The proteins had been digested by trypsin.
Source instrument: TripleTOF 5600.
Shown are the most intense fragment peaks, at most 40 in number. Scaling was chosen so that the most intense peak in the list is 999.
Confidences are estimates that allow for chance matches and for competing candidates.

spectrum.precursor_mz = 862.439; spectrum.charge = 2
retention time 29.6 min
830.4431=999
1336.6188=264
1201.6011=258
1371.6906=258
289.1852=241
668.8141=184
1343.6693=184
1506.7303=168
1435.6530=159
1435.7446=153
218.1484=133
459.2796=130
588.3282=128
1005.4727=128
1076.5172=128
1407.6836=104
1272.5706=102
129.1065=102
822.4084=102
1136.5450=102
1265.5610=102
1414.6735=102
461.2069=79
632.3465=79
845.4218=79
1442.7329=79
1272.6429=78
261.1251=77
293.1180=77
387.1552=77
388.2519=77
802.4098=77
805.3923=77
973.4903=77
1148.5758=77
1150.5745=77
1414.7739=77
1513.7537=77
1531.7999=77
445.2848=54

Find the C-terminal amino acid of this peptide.
K, lysine.

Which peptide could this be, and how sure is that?
IM(ox)AEIRDQYEAVAAK 99%

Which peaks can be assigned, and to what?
{"830.4431": "parent-CH4SO²⁺", "1336.6188": "b(11)", "1371.6906": "b(12)-CH4SO", "289.1852": "y(3)", "668.8141": "b(11)²⁺", "1506.7303": "b(13)", "218.1484": "y(2)", "588.3282": "y(6)", "1136.5450": "b(9)", "1265.5610": "b(10)", "461.2069": "b(4)", "632.3465": "y(11)²⁺", "845.4218": "b(7)", "1442.7329": "b(13)-CH4SO", "261.1251": "b(2)", "388.2519": "y(4)", "973.4903": "b(8)", "1150.5745": "y(10)", "1513.7537": "b(14)-CH4SO"}

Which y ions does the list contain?
y2, y3, y4, y6, y10 and y11.